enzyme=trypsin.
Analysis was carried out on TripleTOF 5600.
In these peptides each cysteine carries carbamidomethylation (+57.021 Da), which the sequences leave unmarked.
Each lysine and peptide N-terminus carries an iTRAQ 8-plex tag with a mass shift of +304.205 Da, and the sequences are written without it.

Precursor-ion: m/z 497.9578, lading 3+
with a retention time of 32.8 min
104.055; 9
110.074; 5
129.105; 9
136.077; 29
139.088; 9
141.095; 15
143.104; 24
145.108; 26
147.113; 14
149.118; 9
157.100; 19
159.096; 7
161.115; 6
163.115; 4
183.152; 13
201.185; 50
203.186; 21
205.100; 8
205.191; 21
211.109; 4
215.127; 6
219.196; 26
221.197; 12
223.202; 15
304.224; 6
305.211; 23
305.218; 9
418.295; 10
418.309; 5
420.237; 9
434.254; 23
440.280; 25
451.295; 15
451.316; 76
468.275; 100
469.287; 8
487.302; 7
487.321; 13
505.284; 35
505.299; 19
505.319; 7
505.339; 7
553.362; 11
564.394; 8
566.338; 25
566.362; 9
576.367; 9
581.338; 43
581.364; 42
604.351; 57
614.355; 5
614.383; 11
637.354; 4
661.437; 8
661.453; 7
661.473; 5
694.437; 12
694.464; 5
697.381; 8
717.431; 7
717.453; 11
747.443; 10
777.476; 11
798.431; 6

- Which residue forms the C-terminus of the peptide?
  Lysine (K)

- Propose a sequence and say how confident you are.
  YLLTMDK
Certainty: almost certain, 99%

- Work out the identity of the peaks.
  y1 (451.316) | y2 (566.338) | y3 (697.381) | y4 (798.431) | b1 (468.275) | b2 (581.364) | b3 (694.437) | b4-H2O (777.476) | a1 (440.280) | a2 (553.362) | imm(M) (104.055) | imm(Y) (136.077) | whole tag (305.211)

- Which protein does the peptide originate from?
  SUMO-activating enzyme subunit 2 (UBA2, A0ABI7XL37), residues 265 to 271.

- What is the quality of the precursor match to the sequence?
  Against the calculated m/z of 497.9615, the error is -7.5 ppm.

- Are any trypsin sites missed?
  None were missed.

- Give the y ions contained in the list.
  y1, y2, y3 and y4.